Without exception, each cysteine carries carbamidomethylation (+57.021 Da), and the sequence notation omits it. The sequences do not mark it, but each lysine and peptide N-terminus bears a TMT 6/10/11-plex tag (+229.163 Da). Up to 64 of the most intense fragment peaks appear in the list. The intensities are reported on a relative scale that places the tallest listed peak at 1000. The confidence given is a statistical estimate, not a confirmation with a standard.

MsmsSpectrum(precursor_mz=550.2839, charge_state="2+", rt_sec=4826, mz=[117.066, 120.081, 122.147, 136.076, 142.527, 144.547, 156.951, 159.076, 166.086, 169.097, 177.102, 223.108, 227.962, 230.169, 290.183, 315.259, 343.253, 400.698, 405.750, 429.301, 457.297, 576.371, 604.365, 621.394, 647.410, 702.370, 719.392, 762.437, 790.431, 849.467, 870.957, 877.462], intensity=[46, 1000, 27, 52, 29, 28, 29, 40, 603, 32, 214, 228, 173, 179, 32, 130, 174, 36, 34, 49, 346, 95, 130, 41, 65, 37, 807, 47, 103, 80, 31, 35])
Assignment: INFDASGF
Certainty: firm
Modified residues: only the fixed ones; Precursor error: -1.5 ppm; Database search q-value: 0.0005; Measured neutral mass: 1098.553 Da; Termini: one end was not made by the enzyme; Order taken from the database: none
What each peak is:
166.09 → y1
223.11 → y2
343.25 → b1
457.30 → b2
604.37 → b3
719.39 → b4
790.43 → b5
877.46 → b6
702.37 → b4-17
315.26 → a1
429.30 → a2
576.37 → a3
762.44 → a5
849.47 → a6
159.08 → int AS
120.08 → Imm-F
230.17 → tag ion

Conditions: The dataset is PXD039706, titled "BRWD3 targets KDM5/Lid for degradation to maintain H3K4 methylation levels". The sample is from Drosophila melanogaster. Sample conditions: material: embryos; time: 18-24 h after egg laying; extract: anti-HA immunoprecipitation; mixed conditions: BRWD3-HA IP and Oregon-R control IP, 3 replicates each. Protein digestion was performed with trypsin. MS/MS on Orbitrap Fusion, fragmentation by HCD.